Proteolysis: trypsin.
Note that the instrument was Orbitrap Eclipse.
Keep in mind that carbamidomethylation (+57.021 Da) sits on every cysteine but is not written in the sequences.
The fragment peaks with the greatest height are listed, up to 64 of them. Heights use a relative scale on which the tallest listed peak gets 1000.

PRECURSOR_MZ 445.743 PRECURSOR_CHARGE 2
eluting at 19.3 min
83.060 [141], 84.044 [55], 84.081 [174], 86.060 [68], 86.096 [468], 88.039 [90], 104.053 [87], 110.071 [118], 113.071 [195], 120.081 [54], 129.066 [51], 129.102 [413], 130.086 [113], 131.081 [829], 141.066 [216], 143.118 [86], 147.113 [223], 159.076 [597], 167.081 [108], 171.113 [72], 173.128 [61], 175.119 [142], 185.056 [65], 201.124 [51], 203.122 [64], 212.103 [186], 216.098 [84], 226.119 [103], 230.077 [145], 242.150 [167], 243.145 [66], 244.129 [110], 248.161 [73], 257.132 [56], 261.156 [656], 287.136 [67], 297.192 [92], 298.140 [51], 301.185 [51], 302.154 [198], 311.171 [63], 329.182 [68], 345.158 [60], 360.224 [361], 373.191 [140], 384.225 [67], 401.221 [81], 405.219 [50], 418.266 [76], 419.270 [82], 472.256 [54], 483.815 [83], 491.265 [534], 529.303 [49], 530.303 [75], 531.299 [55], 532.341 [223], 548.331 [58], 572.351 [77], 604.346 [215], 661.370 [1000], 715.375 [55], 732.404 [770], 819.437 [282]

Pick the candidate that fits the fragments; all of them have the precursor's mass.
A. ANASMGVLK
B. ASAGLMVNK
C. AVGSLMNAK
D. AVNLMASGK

B
b and y ions that find a matching peak: 2 for A, 10 for B, 3 for C and 3 for D.

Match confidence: 0.99
Fragment assignments: y6 661.370, a2 131.081, y7 732.404, y2 261.156, b2 159.076, y4 491.265, immonium L/I 86.096, y1-H2O 129.102, y3 360.224, y8 819.437, y1 147.113, b2-H2O 141.066, y5 604.346, internal-GLM 302.154, b3-H2O 212.103, immonium K-NH3 84.081, internal-AGL 242.150, internal-AGLM 373.191, y1-NH3 130.086, y2-NH3 244.129, immonium M 104.053, internal-GL-CO 143.118, internal-SAG 216.098, y8-H2O(2+) 401.221, internal-GL 171.113, internal-SAGL 329.182, b4 287.136, y2-H2O 243.145, internal-MVN 345.158, y7-NH3 715.375, internal-AG 129.066